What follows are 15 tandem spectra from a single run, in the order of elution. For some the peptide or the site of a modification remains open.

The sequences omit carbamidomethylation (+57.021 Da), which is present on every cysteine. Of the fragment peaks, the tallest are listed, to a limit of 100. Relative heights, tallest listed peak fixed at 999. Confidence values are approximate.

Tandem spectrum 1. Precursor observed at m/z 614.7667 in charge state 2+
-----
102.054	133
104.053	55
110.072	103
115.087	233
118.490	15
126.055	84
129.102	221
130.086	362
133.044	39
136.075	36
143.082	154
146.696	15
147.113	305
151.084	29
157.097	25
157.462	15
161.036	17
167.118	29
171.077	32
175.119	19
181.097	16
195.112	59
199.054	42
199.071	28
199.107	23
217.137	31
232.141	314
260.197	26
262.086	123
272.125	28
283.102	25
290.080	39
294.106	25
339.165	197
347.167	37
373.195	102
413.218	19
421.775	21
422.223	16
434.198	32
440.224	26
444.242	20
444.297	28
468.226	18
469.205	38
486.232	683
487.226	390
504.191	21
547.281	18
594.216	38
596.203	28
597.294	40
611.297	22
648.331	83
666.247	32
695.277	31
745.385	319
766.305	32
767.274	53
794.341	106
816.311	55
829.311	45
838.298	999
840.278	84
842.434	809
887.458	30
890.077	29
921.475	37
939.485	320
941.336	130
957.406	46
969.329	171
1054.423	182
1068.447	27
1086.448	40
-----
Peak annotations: 147.113 -> y(1), 260.197 -> y(2), 794.341 -> y(6), 957.406 -> y(7), 1086.448 -> y(8), 143.082 -> b(2), 272.125 -> b(3), 838.298 -> b(7), 969.329 -> b(8), 129.102 -> y(1)-H2O, 130.086 -> y(1)-NH3, 1068.447 -> y(8)-H2O, 115.087 -> a(2), 102.054 -> Imm-E, 104.053 -> Imm-M, 110.072 -> Imm-H, 136.075 -> Imm-Y
Proposed peptide: AAEYHEDMIK plus a sodium ion in place of a proton (+21.982 Da), site not determined (prob. 90%)

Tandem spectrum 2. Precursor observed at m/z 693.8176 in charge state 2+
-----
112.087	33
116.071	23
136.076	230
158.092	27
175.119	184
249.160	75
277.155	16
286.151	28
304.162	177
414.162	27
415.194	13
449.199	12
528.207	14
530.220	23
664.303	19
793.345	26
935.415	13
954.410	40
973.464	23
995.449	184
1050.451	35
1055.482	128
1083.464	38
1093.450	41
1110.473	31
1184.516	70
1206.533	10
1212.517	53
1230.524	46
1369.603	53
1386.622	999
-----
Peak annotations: 175.119 -> y(1), 304.162 -> y(2), 973.464 -> y(8), 1110.473 -> y(9), 277.155 -> b(2), 414.162 -> b(3), 528.207 -> b(4), 954.410 -> b(8), 1083.464 -> b(9), 1212.517 -> b(10), 158.092 -> y(1)-NH3, 286.151 -> y(2)-H2O, 415.194 -> y(3)-H2O, 530.220 -> y(4)-NH3, 1093.450 -> y(9)-NH3, 1206.533 -> y(10)-NH3, 249.160 -> a(2), 1055.482 -> a(9), 1184.516 -> a(10), 1386.622 -> precursor, 112.087 -> Imm-R-NH3, 136.076 -> Imm-Y
Proposed peptide: YLDNAQLNEER and a sodium ion in place of a proton (+21.982 Da), position not fixed by the fragments (prob. 90%)

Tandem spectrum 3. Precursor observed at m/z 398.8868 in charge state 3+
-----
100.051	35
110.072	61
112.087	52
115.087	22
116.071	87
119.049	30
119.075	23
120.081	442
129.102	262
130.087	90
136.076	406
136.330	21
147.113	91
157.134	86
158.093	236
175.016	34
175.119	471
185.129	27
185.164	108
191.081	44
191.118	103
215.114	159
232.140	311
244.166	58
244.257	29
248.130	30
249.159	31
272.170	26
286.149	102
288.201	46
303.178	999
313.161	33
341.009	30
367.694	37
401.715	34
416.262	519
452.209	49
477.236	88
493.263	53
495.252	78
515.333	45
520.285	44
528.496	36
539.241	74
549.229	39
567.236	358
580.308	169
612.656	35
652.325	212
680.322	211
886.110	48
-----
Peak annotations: 175.119 -> y(1), 232.140 -> y(2), 303.178 -> y(3), 416.262 -> y(4), 515.333 -> y(5), 477.236 -> y(9)++, 452.209 -> b(4), 567.236 -> b(5), 680.322 -> b(6), 158.093 -> y(1)-NH3, 215.114 -> y(2)-NH3, 286.149 -> y(3)-NH3, 549.229 -> b(5)-H2O, 539.241 -> a(5), 652.325 -> a(6), 157.134 -> int(IA-CO), 185.129 -> int(IA), 112.087 -> Imm-R-NH3
Proposed peptide: KLDADLVIAGR, carrying an aluminium ion in place of three protons (+23.958 Da) at an undetermined site (prob. 90%)

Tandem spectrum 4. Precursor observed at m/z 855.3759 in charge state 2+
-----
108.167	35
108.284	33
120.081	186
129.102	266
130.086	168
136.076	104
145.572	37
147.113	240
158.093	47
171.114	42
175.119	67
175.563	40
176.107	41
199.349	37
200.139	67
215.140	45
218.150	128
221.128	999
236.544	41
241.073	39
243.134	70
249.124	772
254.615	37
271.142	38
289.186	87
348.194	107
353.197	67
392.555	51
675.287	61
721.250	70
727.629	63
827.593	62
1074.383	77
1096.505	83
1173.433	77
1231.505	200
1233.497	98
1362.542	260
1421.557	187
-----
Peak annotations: 147.113 -> y(1), 218.150 -> y(2), 289.186 -> y(3), 1231.505 -> y(11), 1362.542 -> y(12), 249.124 -> b(2), 348.194 -> b(3), 1421.557 -> b(12), 129.102 -> y(1)-H2O, 130.086 -> y(1)-NH3, 200.139 -> y(2)-H2O, 221.128 -> a(2), 271.142 -> int(GVN), 120.081 -> Imm-F, 136.076 -> Imm-Y
Proposed peptide: TFVMGVNENEYDAAK with a sodium ion in place of a proton (+21.982 Da); the site is not settled (prob. 40%)

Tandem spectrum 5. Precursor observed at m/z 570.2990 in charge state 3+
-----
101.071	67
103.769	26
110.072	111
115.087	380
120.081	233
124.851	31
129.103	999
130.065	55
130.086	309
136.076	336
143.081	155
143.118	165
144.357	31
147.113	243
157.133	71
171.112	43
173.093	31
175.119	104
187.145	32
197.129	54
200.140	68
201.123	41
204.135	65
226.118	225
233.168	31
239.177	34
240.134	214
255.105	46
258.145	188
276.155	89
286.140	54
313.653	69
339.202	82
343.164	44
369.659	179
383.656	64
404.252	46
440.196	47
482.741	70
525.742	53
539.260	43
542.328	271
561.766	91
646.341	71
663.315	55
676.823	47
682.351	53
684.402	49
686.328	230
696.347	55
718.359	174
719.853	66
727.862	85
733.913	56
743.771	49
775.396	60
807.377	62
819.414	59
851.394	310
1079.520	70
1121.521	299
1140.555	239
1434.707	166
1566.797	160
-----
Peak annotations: 147.113 -> y(1), 276.155 -> y(2), 404.252 -> y(3), 1566.797 -> y(13), 819.414 -> y(14)++, 143.081 -> b(2), 1121.521 -> b(10), 129.103 -> y(1)-H2O, 130.086 -> y(1)-NH3, 258.145 -> y(2)-H2O, 718.359 -> y(12)-H2O++, 775.396 -> y(13)-NH3++, 339.202 -> b(4)-H2O, 115.087 -> a(2), 101.071 -> Imm-Q
Proposed peptide: AALTNEQIIEAIKEK + a calcium ion in place of two protons (+37.947 Da) (site open) (prob. 40%)

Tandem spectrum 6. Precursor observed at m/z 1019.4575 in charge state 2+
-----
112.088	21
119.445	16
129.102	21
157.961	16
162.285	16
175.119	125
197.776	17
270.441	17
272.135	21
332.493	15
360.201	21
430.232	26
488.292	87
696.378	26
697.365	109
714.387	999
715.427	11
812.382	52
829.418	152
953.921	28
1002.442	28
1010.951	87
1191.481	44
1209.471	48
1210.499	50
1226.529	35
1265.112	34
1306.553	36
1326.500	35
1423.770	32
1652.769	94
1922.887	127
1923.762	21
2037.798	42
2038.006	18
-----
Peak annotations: 175.119 -> y(1), 360.201 -> y(3), 488.292 -> y(4), 714.387 -> y(6), 829.418 -> y(7), 1922.887 -> y(17), 272.135 -> y(2)-NH3, 696.378 -> y(6)-H2O, 697.365 -> y(6)-NH3, 812.382 -> y(7)-NH3, 1191.481 -> b(11)-H2O, 1010.951 -> precursor-NH3++, 112.088 -> Imm-R-NH3
Proposed peptide: DVGDESILNIDDPEKANR, carrying a calcium ion in place of two protons (+37.947 Da) at an undetermined site (prob. 40%)

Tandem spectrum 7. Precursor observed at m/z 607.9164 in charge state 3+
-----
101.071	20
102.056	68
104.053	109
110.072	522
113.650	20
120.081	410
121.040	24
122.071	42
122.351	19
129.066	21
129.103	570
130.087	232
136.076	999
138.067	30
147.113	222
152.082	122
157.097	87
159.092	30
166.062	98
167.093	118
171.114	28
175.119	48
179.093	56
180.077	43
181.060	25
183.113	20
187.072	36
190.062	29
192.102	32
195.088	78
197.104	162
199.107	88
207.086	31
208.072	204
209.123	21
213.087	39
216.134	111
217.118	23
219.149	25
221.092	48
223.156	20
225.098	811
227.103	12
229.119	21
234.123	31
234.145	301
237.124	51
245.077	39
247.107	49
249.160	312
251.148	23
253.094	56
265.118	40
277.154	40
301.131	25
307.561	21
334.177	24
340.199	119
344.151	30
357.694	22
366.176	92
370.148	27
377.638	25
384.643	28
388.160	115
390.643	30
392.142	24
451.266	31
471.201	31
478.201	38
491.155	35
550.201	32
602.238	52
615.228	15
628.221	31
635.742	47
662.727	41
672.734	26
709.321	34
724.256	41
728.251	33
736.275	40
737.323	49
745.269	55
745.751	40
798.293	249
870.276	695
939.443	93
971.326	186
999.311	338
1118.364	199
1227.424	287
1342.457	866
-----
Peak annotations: 147.113 -> y(1), 234.145 -> y(2), 225.098 -> b(2), 388.160 -> b(3), 870.276 -> b(7), 999.311 -> b(8), 1227.424 -> b(10), 1342.457 -> b(11), 745.269 -> b(12)++, 129.103 -> y(1)-H2O, 130.087 -> y(1)-NH3, 216.134 -> y(2)-H2O, 217.118 -> y(2)-NH3, 207.086 -> b(2)-H2O, 370.148 -> b(3)-H2O, 471.201 -> b(4)-H2O, 491.155 -> b(8)-H2O++, 662.727 -> b(11)-H2O++, 197.104 -> a(2), 971.326 -> a(8), 602.238 -> precursor-NH3+++, 229.119 -> int(EV), 237.124 -> int(YT-CO), 245.077 -> int(ED), 247.107 -> int(YT-H2O), 265.118 -> int(YT), 301.131 -> int(HY), 334.177 -> int(FVS), 102.056 -> Imm-E, 104.053 -> Imm-M, 110.072 -> Imm-H, 120.081 -> Imm-F, 136.076 -> Imm-Y
Proposed peptide: SHYTMPDEVEDFVSK + a calcium ion in place of two protons (+37.947 Da) (site open) (prob. 90%)

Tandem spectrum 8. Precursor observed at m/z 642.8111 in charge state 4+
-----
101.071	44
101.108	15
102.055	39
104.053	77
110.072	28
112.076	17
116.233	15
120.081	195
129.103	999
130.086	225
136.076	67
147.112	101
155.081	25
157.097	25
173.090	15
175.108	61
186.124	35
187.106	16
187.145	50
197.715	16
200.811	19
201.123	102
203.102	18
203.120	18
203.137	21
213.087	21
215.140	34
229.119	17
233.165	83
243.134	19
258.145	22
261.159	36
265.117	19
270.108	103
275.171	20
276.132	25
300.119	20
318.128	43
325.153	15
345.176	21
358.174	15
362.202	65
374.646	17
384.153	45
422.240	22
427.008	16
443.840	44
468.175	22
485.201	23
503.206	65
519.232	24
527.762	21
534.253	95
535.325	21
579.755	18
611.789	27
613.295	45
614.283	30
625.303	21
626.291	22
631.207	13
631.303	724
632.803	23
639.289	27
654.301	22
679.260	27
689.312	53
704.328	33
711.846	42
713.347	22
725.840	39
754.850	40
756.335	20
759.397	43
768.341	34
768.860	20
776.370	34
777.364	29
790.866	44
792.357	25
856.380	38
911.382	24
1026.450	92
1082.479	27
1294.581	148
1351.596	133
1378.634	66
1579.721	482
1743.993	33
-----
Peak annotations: 147.112 -> y(1), 362.202 -> y(3), 534.253 -> y(5), 631.303 -> y(6), 759.397 -> y(7), 203.102 -> b(2), 318.128 -> b(3), 1294.581 -> b(12), 1351.596 -> b(13), 1579.721 -> b(15), 129.103 -> y(1)-H2O, 130.086 -> y(1)-NH3, 345.176 -> y(3)-NH3, 173.090 -> y(3)-NH3++, 613.295 -> y(6)-H2O, 614.283 -> y(6)-NH3, 300.119 -> b(3)-H2O, 175.108 -> a(2), 155.081 -> int(PG), 157.097 -> int(GV), 187.145 -> int(IT-CO), 201.123 -> int(DI-CO), 215.140 -> int(IT), 229.119 -> int(DI), 270.108 -> int(PGD), 384.153 -> int(PGDN), 485.201 -> int(PGDNT), 101.071 -> Imm-Q, 101.108 -> Imm-K, 102.055 -> Imm-E, 104.053 -> Imm-M
Proposed peptide: TTDITGTIQLPDGVEMVKPGDNTK with a calcium ion in place of two protons (+37.947 Da) (unlocalised) (prob. 40%)

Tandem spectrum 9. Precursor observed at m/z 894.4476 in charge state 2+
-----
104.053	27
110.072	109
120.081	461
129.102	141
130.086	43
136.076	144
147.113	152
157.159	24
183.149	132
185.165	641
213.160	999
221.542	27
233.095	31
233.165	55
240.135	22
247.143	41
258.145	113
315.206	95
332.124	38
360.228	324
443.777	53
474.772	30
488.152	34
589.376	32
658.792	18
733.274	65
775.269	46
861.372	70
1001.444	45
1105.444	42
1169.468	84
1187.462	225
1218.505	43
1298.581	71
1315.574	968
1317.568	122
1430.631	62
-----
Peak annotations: 147.113 -> y(1), 861.372 -> y(7), 1105.444 -> y(9), 1315.574 -> y(11), 213.160 -> b(2), 360.228 -> b(3), 129.102 -> y(1)-H2O, 130.086 -> y(1)-NH3, 185.165 -> a(2), 247.143 -> int(VF), 120.081 -> Imm-F, 136.076 -> Imm-Y
Proposed peptide: IVFLPIEDNNTAYEK with a sodium ion in place of a proton (+21.982 Da); the site is not settled (prob. 90%)

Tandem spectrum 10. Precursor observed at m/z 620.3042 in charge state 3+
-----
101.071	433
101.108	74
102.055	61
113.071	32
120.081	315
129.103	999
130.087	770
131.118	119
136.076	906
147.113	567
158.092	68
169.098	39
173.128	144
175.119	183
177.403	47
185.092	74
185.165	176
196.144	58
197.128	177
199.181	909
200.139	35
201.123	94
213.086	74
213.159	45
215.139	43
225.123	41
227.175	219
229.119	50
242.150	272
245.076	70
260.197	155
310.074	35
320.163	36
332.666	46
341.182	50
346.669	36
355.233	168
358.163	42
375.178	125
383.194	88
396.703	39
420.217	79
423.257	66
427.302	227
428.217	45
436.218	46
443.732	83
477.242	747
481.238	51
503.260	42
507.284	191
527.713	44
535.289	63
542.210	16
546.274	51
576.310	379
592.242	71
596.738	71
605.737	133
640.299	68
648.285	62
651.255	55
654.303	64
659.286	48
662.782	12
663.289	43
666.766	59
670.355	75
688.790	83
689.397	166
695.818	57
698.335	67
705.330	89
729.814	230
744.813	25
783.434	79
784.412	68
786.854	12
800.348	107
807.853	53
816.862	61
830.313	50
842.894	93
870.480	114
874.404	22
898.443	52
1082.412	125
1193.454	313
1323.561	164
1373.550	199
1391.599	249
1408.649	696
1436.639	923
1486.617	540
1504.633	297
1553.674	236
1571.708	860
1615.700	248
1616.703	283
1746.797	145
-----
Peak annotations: 147.113 -> y(1), 260.197 -> y(2), 423.257 -> y(3), 898.443 -> y(8), 1391.599 -> y(13), 816.862 -> y(15)++, 227.175 -> b(2), 355.233 -> b(3), 1436.639 -> b(14), 129.103 -> y(1)-H2O, 130.087 -> y(1)-NH3, 1373.550 -> y(13)-H2O, 1615.700 -> y(15)-NH3, 807.853 -> y(15)-H2O++, 199.181 -> a(2), 1408.649 -> a(14), 341.182 -> int(TAPA), 101.071 -> Imm-Q, 101.108 -> Imm-K, 102.055 -> Imm-E, 136.076 -> Imm-Y, 1616.703 -> y(15)-NH3 iso1
Proposed peptide: ILQLGETAPASMGEYLK and a calcium ion in place of two protons (+37.947 Da), position not fixed by the fragments (prob. 40%)

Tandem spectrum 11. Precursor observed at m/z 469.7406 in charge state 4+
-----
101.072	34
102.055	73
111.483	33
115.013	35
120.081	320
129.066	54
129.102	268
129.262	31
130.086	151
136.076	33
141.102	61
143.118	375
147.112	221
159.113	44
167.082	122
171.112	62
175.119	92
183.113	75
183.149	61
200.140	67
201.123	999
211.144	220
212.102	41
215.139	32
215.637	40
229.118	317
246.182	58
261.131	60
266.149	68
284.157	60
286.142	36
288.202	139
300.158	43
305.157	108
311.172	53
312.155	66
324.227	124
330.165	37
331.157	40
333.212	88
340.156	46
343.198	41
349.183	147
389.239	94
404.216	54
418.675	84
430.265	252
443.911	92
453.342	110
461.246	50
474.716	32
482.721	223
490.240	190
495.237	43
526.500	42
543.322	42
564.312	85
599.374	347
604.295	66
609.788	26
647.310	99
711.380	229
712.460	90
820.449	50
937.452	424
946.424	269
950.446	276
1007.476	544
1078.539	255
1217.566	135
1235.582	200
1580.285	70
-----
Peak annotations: 147.112 -> y(1), 246.182 -> y(2), 333.212 -> y(3), 430.265 -> y(4), 215.637 -> y(4)++, 129.066 -> b(2), 950.446 -> b(9), 1007.476 -> b(10), 1235.582 -> b(12), 129.102 -> y(1)-H2O, 130.086 -> y(1)-NH3, 1217.566 -> b(12)-H2O, 101.072 -> a(2), 286.142 -> int(IDG), 102.055 -> Imm-E
Proposed peptide: AGIESIIIDGVEPNPSVK and a calcium ion in place of two protons (+37.947 Da), position not fixed by the fragments (prob. 40%)

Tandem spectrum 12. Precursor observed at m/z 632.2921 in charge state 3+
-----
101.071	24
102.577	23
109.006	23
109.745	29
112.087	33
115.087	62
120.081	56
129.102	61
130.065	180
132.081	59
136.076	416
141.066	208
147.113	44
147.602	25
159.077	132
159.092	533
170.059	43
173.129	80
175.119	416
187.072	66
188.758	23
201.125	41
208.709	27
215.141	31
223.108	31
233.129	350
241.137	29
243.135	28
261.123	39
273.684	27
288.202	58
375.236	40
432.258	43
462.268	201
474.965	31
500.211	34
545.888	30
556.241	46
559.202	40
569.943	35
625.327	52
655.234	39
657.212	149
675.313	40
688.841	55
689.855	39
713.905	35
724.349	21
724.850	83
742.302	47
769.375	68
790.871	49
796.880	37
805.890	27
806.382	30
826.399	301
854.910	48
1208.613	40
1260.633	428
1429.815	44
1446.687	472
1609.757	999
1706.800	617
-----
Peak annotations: 175.119 -> y(1), 288.202 -> y(2), 375.236 -> y(3), 462.268 -> y(4), 625.327 -> y(5), 769.375 -> y(7), 826.399 -> y(8), 724.850 -> y(13)++, 806.382 -> y(14)++, 854.910 -> y(15)++, 187.072 -> b(2), 657.212 -> b(6), 500.211 -> b(5)-H2O, 159.077 -> a(2), 112.087 -> Imm-R-NH3, 136.076 -> Imm-Y, 159.092 -> Imm-W
Proposed peptide: ADPYADLLWGGSYSSIR with an aluminium ion in place of three protons (+23.958 Da) (unlocalised) (prob. 90%)

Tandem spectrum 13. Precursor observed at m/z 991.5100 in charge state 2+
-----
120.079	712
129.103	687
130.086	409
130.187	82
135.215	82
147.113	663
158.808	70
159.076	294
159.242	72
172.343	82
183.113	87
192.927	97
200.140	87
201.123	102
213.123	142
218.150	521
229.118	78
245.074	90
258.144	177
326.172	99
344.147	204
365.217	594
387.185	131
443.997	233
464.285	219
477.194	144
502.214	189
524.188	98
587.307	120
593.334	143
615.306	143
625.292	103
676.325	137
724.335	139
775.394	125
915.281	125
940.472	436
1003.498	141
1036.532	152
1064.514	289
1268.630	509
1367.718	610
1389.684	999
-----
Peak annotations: 147.113 -> y(1), 218.150 -> y(2), 365.217 -> y(3), 464.285 -> y(4), 593.334 -> y(5), 940.472 -> y(8), 1268.630 -> y(11), 1367.718 -> y(12), 159.076 -> b(2), 258.144 -> b(3), 387.185 -> b(4), 502.214 -> b(5), 615.306 -> b(6), 1389.684 -> b(13), 129.103 -> y(1)-H2O, 130.086 -> y(1)-NH3, 200.140 -> y(2)-H2O, 201.123 -> y(2)-NH3, 587.307 -> a(6), 229.118 -> int(VE), 245.074 -> int(ED), 344.147 -> int(VED), 477.194 -> int(PID(na)E), 120.079 -> Imm-F
Proposed peptide: TGVEDIVTQVPIDEVFAK with a sodium ion in place of a proton (+21.982 Da); the site is not settled (prob. 90%)

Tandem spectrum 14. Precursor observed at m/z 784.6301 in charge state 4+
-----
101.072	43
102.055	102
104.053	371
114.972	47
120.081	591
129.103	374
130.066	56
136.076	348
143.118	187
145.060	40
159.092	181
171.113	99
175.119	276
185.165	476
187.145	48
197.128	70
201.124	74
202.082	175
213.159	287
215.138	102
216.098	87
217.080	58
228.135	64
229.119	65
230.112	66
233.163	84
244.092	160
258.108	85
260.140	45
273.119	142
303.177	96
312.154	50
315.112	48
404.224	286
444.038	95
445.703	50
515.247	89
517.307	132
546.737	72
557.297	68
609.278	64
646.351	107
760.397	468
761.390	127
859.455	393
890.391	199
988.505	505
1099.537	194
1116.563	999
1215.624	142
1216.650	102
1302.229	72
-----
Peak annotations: 175.119 -> y(1), 303.177 -> y(2), 404.224 -> y(3), 517.307 -> y(4), 646.351 -> y(5), 760.397 -> y(6), 859.455 -> y(7), 988.505 -> y(8), 1116.563 -> y(9), 1215.624 -> y(10), 213.159 -> b(2), 890.391 -> b(8), 1099.537 -> y(9)-NH3, 185.165 -> a(2), 143.118 -> int(AV-CO), 145.060 -> int(SG), 171.113 -> int(AV), 187.145 -> int(IT-CO), 197.128 -> int(IT-H2O), 201.124 -> int(IS), 215.138 -> int(IT), 216.098 -> int(ASG), 217.080 -> int(TD), 228.135 -> int(VQ), 229.119 -> int(EV), 230.112 -> int(TQ), 244.092 -> int(NE), 258.108 -> int(QE), 101.072 -> Imm-Q, 102.055 -> Imm-E, 104.053 -> Imm-M
Proposed peptide: VITDSMNEMASGAVQISN(deam)AVQEVNEITQR (prob. 60%) / VITDSMNEMASGAVQ(deam)ISNAVQEVNEITQR (prob. 25%) / VITDSMNEMASGAVQISNAVQEVNEITQR isolated at M+1 (prob. 5%)
Either deamidation, or the instrument picked a heavier isotope.

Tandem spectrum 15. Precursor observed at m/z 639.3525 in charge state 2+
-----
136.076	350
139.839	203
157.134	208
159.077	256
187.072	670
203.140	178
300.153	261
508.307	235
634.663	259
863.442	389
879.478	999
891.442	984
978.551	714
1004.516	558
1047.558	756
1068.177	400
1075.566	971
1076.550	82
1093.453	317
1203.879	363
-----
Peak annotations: 203.140 -> y(2), 879.478 -> y(8), 978.551 -> y(9), 187.072 -> b(2), 300.153 -> b(3), 891.442 -> b(8), 1004.516 -> b(9), 1075.566 -> b(10), 159.077 -> a(2)
Proposed peptide: DALVEIEVIALA and a sodium ion in place of a proton (+21.982 Da), position not fixed by the fragments (prob. 90%)

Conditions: Sample conditions: material: cell pellet. Digestion: trypsin. MS used: Q Exactive.